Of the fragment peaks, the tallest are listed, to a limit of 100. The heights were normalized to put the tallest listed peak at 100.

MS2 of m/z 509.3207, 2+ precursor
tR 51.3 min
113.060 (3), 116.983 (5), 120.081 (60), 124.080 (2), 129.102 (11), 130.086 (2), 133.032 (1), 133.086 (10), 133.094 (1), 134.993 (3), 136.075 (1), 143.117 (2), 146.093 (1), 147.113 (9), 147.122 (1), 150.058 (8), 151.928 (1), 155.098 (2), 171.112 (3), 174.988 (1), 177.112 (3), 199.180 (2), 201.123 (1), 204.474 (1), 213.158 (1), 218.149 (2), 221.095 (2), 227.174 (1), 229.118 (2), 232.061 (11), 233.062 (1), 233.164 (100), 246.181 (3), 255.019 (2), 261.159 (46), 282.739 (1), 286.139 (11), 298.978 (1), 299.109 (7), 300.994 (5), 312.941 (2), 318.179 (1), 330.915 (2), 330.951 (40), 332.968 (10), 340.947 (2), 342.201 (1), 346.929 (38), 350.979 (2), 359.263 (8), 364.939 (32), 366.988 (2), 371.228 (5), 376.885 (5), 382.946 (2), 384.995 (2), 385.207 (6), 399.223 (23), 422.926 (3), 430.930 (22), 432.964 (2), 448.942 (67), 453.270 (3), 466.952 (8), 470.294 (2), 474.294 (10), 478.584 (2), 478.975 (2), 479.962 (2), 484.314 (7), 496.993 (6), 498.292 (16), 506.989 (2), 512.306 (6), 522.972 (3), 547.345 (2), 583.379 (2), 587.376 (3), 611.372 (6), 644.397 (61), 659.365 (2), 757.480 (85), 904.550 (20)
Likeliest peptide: LFIGIDLVK - secure
Explained intensity: 54%
Bond coverage: 8 of 8
Protein match: Ethanolamine-phosphate phospho-lyase (ETNPPL, Q8TBG4)
Protein positions: 365-373
Protein's organism: Homo sapiens
Labelled peaks:
| m/z | ion |
|---|---|
| 147.113 | y1 |
| 246.181 | y2 |
| 359.263 | y3 |
| 474.294 | y4 |
| 587.376 | y5 |
| 644.397 | y6 |
| 757.480 | y7 |
| 904.550 | y8 |
| 261.159 | b2 |
| 129.102 | y1-H2O |
| 130.086 | y1-NH3 |
| 233.164 | a2 |
| 143.117 | int. IG-CO |
| 171.112 | int. IG |
| 201.123 | int. ID-CO |
| 213.158 | int. LV |
| 229.118 | int. ID |
| 286.139 | int. GID |
| 318.179 | int. FIG |
| 342.201 | int. IDL |
| 399.223 | int. IGID |
| 120.081 | imm(F) |

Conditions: Sample from Homo sapiens. The experiment used HCD for fragmentation.